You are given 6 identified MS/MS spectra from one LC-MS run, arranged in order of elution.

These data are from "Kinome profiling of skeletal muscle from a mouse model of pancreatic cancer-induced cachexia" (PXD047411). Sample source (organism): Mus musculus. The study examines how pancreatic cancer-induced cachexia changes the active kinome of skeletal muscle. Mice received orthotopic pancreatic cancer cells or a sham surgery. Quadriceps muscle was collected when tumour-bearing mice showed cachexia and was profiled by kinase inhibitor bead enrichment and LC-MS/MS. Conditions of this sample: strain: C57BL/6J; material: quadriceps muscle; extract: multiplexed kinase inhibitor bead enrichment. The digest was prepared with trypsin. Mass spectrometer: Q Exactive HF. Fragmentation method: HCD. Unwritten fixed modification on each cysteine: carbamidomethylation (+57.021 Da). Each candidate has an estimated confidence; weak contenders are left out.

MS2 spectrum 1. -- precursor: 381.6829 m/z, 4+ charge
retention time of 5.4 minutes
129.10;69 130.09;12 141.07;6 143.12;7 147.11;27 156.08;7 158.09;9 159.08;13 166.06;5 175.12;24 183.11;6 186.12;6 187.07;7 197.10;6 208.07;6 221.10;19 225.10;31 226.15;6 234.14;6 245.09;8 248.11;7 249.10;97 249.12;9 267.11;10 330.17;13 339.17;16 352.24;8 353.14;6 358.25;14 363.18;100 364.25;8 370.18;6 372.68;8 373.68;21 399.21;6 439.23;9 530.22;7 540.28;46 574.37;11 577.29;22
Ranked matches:
  ERDELHHAHSHR - probable, 90%
Modified residues: none
Chemical formula: C62H94N26O20
Calculated mass: 1522.7138 Da
Error: -7.4 ppm
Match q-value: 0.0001
Fragment assignments: 175.12 -> y1, 399.21 -> y3, 372.68 -> y6 2+, 530.22 -> b4, 158.09 -> y1-NH3

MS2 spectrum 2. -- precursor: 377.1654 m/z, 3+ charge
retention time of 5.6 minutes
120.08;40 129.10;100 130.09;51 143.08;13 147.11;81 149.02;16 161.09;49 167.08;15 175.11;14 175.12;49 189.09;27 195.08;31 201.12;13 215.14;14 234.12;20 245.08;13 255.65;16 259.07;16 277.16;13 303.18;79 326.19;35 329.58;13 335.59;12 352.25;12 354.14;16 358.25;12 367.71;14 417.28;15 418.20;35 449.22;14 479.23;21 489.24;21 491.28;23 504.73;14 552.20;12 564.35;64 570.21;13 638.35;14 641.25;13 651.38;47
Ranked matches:
  SEHSEAADQR - confident, 99%
Modified residues: none
Chemical formula: C43H68N16O20
Calculated mass: 1128.4796 Da
Error: -4.6 ppm
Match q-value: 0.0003
Fragment assignments: 175.12 -> y1, 303.18 -> y2, 418.20 -> y3, 489.24 -> y4, 354.14 -> b3, 570.21 -> b5, 641.25 -> b6, 552.20 -> b5-H2O, 189.09 -> a2

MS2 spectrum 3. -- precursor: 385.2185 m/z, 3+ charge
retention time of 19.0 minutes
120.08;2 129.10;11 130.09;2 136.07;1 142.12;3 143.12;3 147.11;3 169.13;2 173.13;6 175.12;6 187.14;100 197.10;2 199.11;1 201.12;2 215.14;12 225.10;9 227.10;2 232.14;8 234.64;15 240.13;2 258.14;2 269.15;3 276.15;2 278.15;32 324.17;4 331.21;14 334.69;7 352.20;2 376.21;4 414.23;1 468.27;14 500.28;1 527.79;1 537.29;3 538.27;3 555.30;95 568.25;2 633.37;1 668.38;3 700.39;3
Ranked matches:
  VPEKPEVVEK - probable, 90%
Modified residues: none
Chemical formula: C52H88N12O17
Calculated mass: 1152.6390 Da
Error: -4.6 ppm
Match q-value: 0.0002
Fragment assignments: 147.11 -> y1, 276.15 -> y2, 700.39 -> y6, 527.79 -> y9 2+, 352.20 -> y9 3+, 129.10 -> y1-H2O, 130.09 -> y1-NH3, 258.14 -> y2-H2O, 169.13 -> a2

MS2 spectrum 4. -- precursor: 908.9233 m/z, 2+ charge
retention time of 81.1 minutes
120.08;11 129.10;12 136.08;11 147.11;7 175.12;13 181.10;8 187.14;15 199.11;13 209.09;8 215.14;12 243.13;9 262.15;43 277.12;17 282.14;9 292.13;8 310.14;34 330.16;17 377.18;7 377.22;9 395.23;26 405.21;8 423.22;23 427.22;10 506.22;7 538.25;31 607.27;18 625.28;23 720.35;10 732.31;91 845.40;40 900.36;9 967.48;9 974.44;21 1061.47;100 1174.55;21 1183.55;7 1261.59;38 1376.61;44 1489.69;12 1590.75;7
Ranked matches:
  EPTLDSISELPEEDSR - confident, 99%
Modified residues: none
Chemical formula: C75H121N19O33
Calculated mass: 1815.8374 Da
Error: -3.0 ppm
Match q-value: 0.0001
Fragment assignments: 175.12 -> y1, 262.15 -> y2, 377.18 -> y3, 506.22 -> y4, 732.31 -> y6, 845.40 -> y7, 974.44 -> y8, 1061.47 -> y9, 1174.55 -> y10, 1261.59 -> y11, 1376.61 -> y12, 1489.69 -> y13, 1590.75 -> y14, 209.09 -> b2-H2O, 310.14 -> b3-H2O, 423.22 -> b4-H2O, 538.25 -> b5-H2O, 625.28 -> b6-H2O, 199.11 -> a2, 187.14 -> int(TL-CO), 215.14 -> int(TL), 243.13 -> int(EL), 330.16 -> int(TLD), 427.22 -> int(PTLD)

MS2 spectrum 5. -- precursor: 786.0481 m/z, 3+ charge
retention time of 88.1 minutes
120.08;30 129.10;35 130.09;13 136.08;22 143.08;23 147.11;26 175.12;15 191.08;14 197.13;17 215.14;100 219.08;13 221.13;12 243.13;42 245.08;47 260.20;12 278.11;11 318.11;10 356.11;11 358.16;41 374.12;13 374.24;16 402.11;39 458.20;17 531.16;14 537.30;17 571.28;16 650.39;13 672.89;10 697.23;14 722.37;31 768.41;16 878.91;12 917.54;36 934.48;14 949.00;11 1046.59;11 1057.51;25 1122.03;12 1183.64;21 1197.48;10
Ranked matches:
  IEDMAMMTHLHEPAVLYNLK - confident, 99%
Modified residues: none
Chemical formula: C104H166N26O30S3
Calculated mass: 2355.1425 Da
Error: -8.5 ppm
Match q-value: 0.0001
Fragment assignments: 147.11 -> y1, 260.20 -> y2, 374.24 -> y3, 537.30 -> y4, 650.39 -> y5, 917.54 -> y8, 1046.59 -> y9, 1183.64 -> y10, 934.48 -> y16 2+, 1057.51 -> y18 2+, 1122.03 -> y19 2+, 243.13 -> b2, 358.16 -> b3, 129.10 -> y1-H2O, 130.09 -> y1-NH3, 215.14 -> a2, 245.08 -> int(ED), 278.11 -> int(YN), 318.11 -> int(DMA), 136.08 -> immonium Y

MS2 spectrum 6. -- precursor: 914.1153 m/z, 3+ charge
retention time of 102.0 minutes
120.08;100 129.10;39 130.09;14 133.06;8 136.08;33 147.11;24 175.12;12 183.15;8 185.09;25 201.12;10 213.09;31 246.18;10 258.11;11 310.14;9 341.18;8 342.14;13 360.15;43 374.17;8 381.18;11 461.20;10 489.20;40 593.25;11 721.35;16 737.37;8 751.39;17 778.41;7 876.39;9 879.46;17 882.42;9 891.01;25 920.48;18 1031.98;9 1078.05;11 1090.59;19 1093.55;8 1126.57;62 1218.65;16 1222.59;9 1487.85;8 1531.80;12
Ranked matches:
  DPFEPPDAPDKPIVEDVTSNSMLVK - probable, 90%
Modified residues: none
Chemical formula: C121H190N28O42S
Calculated mass: 2739.3313 Da
Error: -2.6 ppm
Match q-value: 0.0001
Fragment assignments: 147.11 -> y1, 246.18 -> y2, 778.41 -> y7, 879.46 -> y8, 1093.55 -> y10, 1222.59 -> y11, 1531.80 -> y14, 1078.05 -> y20 2+, 1126.57 -> y21 2+, 213.09 -> b2, 360.15 -> b3, 489.20 -> b4, 129.10 -> y1-H2O, 130.09 -> y1-NH3, 342.14 -> b3-H2O, 185.09 -> a2, 461.20 -> a4, 201.12 -> int(VT), 310.14 -> int(PPD), 341.18 -> int(PDK), 374.17 -> int(PFE), 381.18 -> int(PPDA), 593.25 -> int(PPDAPD), 120.08 -> immonium F